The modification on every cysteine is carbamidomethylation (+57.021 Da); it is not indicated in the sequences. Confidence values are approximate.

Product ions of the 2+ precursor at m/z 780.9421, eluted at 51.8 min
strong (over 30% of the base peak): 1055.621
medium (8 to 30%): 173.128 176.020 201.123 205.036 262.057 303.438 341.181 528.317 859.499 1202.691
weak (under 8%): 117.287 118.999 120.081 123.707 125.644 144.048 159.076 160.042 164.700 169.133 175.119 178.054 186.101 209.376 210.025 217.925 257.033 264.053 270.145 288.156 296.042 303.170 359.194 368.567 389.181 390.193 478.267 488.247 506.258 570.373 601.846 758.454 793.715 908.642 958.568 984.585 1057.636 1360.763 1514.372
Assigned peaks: {"imm(F)": 120.081, "internal SA": 159.076, "a2": 173.128, "y1": 175.119, "b2": 201.123, "b3-H2O": 270.145, "b3": 288.156, "b4-H2O": 341.181, "b4": 359.194, "a5": 478.267, "b5-H2O": 488.247, "b5": 506.258, "y10 2+": 528.317, "y5": 570.373, "y11 2+": 601.846, "y7": 758.454, "y8": 859.499, "y9": 958.568, "y10": 1055.621, "y11": 1202.691, "y13": 1360.763}
ID: TVSAFPVTSTPVKAR
Est. probability: 99%
Formula: C70H117N19O21 | Calculated mass: 1559.8671 Da | Precursor error: +1.6 ppm | Backbone bonds with an ion: 9 of 14 | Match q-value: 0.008 | Observed mass: 1559.870 Da | Peptide ends: one end was not made by the enzyme | Order not shown by the fragments: T1-V2, S9-T10, P11-A14

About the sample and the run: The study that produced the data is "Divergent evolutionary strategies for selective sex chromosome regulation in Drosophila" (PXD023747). Taxon: Drosophila virilis. Experimental condition: treatment: FLAG pull-down of MSL2vir-FLAG; extract: anti-FLAG affinity purification, on-bead tryptic digest. The protease here was trypsin. These are HCD spectra acquired on Q Exactive HF.